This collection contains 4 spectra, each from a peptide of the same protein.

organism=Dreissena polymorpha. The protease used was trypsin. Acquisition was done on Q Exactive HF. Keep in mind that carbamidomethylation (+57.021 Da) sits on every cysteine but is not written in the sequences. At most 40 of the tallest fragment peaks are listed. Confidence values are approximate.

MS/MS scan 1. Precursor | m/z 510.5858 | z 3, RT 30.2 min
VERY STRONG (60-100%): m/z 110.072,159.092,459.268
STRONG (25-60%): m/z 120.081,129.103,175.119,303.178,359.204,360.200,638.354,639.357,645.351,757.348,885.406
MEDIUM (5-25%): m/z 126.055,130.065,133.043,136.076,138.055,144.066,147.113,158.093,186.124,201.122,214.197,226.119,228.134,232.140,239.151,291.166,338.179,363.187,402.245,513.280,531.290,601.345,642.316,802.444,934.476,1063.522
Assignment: VRQEEDQWVQGR
Probability: 99%
Alternatives: nothing close
Ion assignments: 459.27 -> y4; 159.09 -> immonium W; 757.35 -> b6; 360.20 -> y3; 175.12 -> y1; 645.35 -> y5; 885.41 -> b7; 232.14 -> y2; 642.32 -> b5; 513.28 -> b4; 158.09 -> y1-NH3; 239.15 -> b2-NH3; 228.13 -> internal-VQ

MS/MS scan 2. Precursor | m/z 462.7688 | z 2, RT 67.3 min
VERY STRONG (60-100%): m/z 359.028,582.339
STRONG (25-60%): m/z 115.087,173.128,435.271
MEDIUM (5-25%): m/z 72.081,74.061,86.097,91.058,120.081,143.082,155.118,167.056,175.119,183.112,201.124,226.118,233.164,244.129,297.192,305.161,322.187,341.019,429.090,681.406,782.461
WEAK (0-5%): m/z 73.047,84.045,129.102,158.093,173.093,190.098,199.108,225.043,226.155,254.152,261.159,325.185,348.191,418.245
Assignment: AATVFIFR
Probability: 99%
Alternatives: nothing close
Ion assignments: 582.34 -> y4; 173.13 -> internal-TV-CO; 115.09 -> a2; 435.27 -> y3; 681.41 -> y5; 226.12 -> b3-H2O; 143.08 -> b2; 175.12 -> y1; 782.46 -> y6; 120.08 -> immonium F; 72.08 -> immonium V; 305.16 -> y2-NH3; 74.06 -> immonium T; 244.13 -> b3; 86.10 -> immonium L/I; 322.19 -> y2; 183.11 -> internal-TV-H2O; 201.12 -> internal-TV; 233.16 -> internal-FI-CO; 158.09 -> y1-NH3; 418.25 -> y3-NH3; 348.19 -> internal-TVF; 261.16 -> internal-FI; 325.19 -> b4-H2O; 173.09 -> internal-AT

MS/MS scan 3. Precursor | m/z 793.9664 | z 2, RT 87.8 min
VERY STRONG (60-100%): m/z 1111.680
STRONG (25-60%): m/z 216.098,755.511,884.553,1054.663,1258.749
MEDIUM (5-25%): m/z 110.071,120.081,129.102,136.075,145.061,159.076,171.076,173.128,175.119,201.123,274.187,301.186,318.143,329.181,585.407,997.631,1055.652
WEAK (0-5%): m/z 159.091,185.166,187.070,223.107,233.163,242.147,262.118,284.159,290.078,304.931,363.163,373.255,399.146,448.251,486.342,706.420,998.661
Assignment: SGALFGGLEGIVLVVR
Probability: 99%
Alternatives: nothing close
Ion assignments: 1111.68 -> y11; 216.10 -> b3; 1258.75 -> y12; 755.51 -> y7; 884.55 -> y8; 1054.66 -> y10; 120.08 -> immonium F; 175.12 -> y1; 329.18 -> b4; 585.41 -> y5; 997.63 -> y9; 301.19 -> a4; 145.06 -> b2; 159.08 -> internal-EG-CO; 274.19 -> y2; 373.26 -> y3; 187.07 -> internal-EG; 242.15 -> internal-GAL; 262.12 -> internal-FGG; 486.34 -> y4

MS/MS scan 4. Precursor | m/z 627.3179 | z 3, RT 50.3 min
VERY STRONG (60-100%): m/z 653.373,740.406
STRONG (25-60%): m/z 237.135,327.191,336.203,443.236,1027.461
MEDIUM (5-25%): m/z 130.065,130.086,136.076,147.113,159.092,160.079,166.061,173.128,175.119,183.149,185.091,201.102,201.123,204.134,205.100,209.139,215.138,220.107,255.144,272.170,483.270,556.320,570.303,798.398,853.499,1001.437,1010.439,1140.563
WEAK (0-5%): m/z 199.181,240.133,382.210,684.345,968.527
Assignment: VHVFSNNNDISPLGNPR
Probability: 99%
Alternatives: nothing close
Ion assignments: 653.37 -> y6; 740.41 -> y7; 237.14 -> b2; 336.20 -> b3; 1027.46 -> b9; 443.24 -> y4; 327.19 -> y6(2+); 556.32 -> y5; 201.12 -> internal-IS; 175.12 -> y1; 255.14 -> y2-NH3; 272.17 -> y2; 483.27 -> b4; 1010.44 -> b9-NH3; 173.13 -> internal-IS-CO; 798.40 -> b7; 209.14 -> a2; 185.09 -> internal-SP; 570.30 -> b5; 382.21 -> internal-PLGN; 684.35 -> b6

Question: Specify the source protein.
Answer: Amine oxidase (DPMN_110670, A0A9D4QP63).

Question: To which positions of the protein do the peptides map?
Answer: AATVFIFR (171-178), SGALFGGLEGIVLVVR (507-522), VRQEEDQWVQGR (605-616), VHVFSNNNDISPLGNPR (645-661).

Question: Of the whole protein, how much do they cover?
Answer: 53 of 831 amino acid residues (6%).